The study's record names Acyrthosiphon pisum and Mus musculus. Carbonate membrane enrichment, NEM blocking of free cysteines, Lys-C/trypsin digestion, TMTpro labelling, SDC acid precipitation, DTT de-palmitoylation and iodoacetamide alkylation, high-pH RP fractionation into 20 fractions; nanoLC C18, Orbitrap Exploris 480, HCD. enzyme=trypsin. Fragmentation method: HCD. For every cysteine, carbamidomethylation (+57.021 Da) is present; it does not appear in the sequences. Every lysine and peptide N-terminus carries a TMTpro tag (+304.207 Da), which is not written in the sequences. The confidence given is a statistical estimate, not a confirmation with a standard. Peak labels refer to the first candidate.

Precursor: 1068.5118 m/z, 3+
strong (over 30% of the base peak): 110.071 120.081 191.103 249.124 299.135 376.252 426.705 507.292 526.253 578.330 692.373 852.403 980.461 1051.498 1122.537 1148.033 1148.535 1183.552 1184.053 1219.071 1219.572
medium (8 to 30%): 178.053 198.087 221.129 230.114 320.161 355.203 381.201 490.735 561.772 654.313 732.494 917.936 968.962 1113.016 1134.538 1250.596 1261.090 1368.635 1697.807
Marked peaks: 191.103 y2 +TA, 376.252 b1 +A, 507.292 b2 +M, 578.330 b3 +A, 692.373 b4 +N, 852.403 b5 +C, 980.461 b6 +Q, 1051.498 b7 +A, 1122.537 b8 +A, 1250.596 b9 +Q, 1697.807 b13, 917.936 b14 2+ +H, 1148.033 b20 2+, 1183.552 b21 2+ +A, 1219.071 b22 2+ +A, 320.161 y3-H2O, 968.962 y20-NH3 2+, 1261.090 b23-NH3 2+, 1368.635 b25-NH3 2+, 221.129 internal-FT-CO, 230.114 internal-TQ, 249.124 internal-FT, 110.071 Imm-H, 120.081 Imm-F, 1148.535 b20 2+ 13C, 1184.053 b21 2+ 13C, 1219.572 b22 2+ 13C
Suggested sequence: AMANCQAAQGQYVHTGSSGAAATQSLFTA (confidence 0.99)
Chemical formula: C128[13C]7H212N38[15N]2O46S2; Monoisotopic mass: 3202.5096 Da; Intensity explained: 74%; Protein's organism: Mus musculus; Neutral mass: 3202.514 Da; Specificity: one end was not made by the enzyme